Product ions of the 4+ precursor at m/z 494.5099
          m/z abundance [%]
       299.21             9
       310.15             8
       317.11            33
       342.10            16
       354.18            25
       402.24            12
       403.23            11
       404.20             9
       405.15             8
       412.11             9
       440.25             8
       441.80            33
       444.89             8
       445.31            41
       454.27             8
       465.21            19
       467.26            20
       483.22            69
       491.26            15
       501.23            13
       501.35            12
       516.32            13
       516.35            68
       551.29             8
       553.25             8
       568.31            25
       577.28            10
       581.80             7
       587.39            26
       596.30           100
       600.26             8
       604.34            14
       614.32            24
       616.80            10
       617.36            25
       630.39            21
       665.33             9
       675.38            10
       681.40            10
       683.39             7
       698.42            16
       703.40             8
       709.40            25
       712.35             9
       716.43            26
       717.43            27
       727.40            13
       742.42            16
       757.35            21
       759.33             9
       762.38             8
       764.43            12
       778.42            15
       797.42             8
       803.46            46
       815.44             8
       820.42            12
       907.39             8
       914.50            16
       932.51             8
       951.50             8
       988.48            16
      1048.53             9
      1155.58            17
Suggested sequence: EGGKELLSNDESEAAGLKK, very high
PTMs: none | Mass error: +10.1 ppm | Explained intensity: 50% | Cleavages seen: 9 of 18
Fragment assignments:
445.31  y4
516.35  y5
587.39  y6
716.43  y7
803.46  y8
932.51  y9
501.23  b5
614.32  b6
727.40  b7
698.42  y7-H2O
914.50  y9-H2O
354.18  b4-H2O
483.22  b5-H2O
596.30  b6-H2O
709.40  b7-H2O
757.35  b15-NH3²⁺
299.21  int. GLK
317.11  int. SND

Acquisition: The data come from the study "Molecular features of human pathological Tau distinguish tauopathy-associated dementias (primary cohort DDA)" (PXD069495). organism=Homo sapiens. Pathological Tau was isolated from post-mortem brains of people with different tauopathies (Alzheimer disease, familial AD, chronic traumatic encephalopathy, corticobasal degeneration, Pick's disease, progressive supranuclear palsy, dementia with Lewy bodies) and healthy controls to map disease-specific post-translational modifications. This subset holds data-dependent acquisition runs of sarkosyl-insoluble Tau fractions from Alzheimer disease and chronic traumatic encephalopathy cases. Conditions of this sample: material: cerebral cortex; clinical group: Alzheimer disease; extract: sarkosyl-insoluble fraction. Digestion enzyme: trypsin. The measurements were made on timsTOF Pro.